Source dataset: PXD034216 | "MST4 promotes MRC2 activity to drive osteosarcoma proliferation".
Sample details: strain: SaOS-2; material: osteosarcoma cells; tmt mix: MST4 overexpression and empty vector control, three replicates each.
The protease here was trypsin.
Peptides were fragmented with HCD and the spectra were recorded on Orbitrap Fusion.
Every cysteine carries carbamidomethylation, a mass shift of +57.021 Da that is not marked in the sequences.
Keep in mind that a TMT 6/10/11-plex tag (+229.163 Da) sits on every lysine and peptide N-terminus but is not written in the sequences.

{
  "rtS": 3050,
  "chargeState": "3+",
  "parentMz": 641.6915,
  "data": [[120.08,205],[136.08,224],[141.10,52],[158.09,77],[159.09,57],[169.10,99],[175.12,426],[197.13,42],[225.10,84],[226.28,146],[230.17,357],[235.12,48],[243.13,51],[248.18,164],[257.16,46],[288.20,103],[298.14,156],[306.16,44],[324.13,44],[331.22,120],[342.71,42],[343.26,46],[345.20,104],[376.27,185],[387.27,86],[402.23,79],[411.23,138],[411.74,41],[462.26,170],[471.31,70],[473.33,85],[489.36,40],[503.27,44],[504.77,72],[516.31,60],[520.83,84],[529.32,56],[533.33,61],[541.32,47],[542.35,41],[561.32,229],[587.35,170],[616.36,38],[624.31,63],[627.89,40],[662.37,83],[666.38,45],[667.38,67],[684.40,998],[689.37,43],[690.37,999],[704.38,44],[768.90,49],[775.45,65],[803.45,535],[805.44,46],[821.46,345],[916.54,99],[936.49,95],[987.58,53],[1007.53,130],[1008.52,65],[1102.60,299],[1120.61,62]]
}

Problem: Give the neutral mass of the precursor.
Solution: 1922.053 Da [(m/z − 1.00728) × 3].

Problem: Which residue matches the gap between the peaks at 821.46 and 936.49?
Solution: Delta = 115.03; match: aspartate (D) (residue mass 115.03).

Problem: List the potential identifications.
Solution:
* TMVEIIADHPAELVR	0.99

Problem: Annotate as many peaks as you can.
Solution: 141.10 is PA-CO internal; 158.09 is y_1-NH3; 169.10 is PA internal; 175.12 is y_1; 230.17 is intact tag; 235.12 is HP internal; 243.13 is EI internal; 257.16 is y_2-NH3; 298.14 is PAE internal; 324.13 is ADH internal; 331.22 is b_1; 342.71 is y_6++; 387.27 is y_3; 402.23 is y_7-H2O++; 411.23 is PAEL internal; 462.26 is b_2; 516.31 is y_4; 533.33 is a_3; 561.32 is b_3; 587.35 is y_5; 662.37 is a_4; 667.38 is y_6-NH3; 684.40 is y_6; 690.37 is b_4; 704.38 is b_11++; 768.90 is b_12++; 803.45 is b_5; 821.46 is y_7; 916.54 is b_6; 936.49 is y_8; 987.58 is b_7; 1007.53 is y_9; 1102.60 is b_8; 1120.61 is y_10

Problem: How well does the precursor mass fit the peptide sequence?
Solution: The calculated m/z is 641.6906, so the error is +1.5 ppm.

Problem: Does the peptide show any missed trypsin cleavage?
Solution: Missed cleavages: none.

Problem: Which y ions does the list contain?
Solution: y1, y3, y4, y5, y6, y7, y8, y9 and y10.

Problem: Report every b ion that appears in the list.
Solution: b1, b2, b3, b4, b5, b6, b7, b8, b11 and b12.